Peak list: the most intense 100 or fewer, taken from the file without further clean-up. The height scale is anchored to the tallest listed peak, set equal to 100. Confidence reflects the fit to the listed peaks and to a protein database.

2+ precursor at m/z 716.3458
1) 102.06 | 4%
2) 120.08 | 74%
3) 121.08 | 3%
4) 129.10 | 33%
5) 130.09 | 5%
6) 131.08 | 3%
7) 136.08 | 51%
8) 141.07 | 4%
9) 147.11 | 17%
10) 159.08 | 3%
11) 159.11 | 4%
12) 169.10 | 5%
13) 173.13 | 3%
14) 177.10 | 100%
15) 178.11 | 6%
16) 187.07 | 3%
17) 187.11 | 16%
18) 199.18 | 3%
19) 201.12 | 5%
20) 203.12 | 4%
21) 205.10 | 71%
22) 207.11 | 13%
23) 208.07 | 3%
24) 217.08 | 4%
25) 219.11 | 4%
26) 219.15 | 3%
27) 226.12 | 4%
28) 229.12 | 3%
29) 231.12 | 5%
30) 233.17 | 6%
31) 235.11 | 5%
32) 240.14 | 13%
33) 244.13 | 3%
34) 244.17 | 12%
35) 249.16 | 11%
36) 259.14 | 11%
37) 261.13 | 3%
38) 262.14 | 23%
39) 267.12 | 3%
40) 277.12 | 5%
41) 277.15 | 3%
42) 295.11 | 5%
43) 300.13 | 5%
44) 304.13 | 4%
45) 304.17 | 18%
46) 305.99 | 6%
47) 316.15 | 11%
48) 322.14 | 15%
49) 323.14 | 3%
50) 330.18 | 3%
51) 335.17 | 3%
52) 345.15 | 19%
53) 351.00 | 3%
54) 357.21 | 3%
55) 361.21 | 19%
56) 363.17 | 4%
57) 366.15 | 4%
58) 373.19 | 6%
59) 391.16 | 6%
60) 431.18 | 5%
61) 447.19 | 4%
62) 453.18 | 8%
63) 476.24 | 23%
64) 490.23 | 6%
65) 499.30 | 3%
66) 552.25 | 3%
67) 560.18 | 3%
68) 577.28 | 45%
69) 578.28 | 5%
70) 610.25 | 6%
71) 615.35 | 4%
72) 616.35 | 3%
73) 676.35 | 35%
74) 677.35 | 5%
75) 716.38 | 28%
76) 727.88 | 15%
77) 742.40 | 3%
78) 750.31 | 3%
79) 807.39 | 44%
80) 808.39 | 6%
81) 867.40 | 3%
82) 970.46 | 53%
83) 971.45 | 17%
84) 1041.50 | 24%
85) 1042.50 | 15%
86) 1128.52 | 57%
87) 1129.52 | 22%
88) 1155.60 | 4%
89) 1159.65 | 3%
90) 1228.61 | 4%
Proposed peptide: GFVSAYMVTDVDK [99%]
PTMs: none
Elemental formula: C64H98N14O21S
Calculated monoisotopic mass: 1430.6752 Da
Precursor mass error: +1.3 ppm
Share of listed intensity explained: 78%
Backbone bonds with an ion: 11 of 12
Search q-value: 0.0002
Protein: Chaperonin GroEL (groEL, Q18CT5)
Position in protein: 196-208
Protein's organism: Clostridioides difficile
Residues whose order the peaks leave open: G1-F2
Explained peaks: 120.08 -> F immonium; 121.08 -> F immonium+i; 129.10 -> y1-H2O; 130.09 -> y1-NH3; 131.08 -> int(SA-CO); 136.08 -> Y immonium; 141.07 -> int(SA-H2O); 147.11 -> y1; 159.08 -> int(SA); 159.11 -> int(VS-CO); 169.10 -> int(VS-H2O); 173.13 -> int(VT-CO); 177.10 -> a2; 178.11 -> a2+i; 187.11 -> int(VS); 201.12 -> int(VT); 203.12 -> int(MV-CO); 205.10 -> b2; 207.11 -> int(AY-CO); 217.08 -> int(TD); 231.12 -> int(MV); 235.11 -> int(AY); 244.13 -> y2-H2O; 262.14 -> y2; 267.12 -> int(YM-CO); 295.11 -> int(YM); 304.13 -> int(SAY-H2O); 304.17 -> b3; 316.15 -> int(VTD); 322.14 -> int(SAY); 323.14 -> int(SAY)+i; 361.21 -> y3; 366.15 -> int(AYM); 373.19 -> b4-H2O; 431.18 -> int(TDVD); 447.19 -> int(MVTD); 476.24 -> y4; 577.28 -> y5; 578.28 -> y5+i; 676.35 -> y6; 677.35 -> y6+i; 807.39 -> y7; 808.39 -> y7+i; 970.46 -> y8; 1041.50 -> y9; 1042.50 -> y9+i; 1128.52 -> y10; 1129.52 -> y10+i

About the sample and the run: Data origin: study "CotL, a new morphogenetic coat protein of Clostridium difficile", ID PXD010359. Sample species: Clostridioides difficile 630. Sample conditions: strain: 630; material: spores; extract: total spore proteins, urea 8 M. Peptides were produced with trypsin as the protease. Precursors were fragmented using HCD; instrument: Q Exactive HF.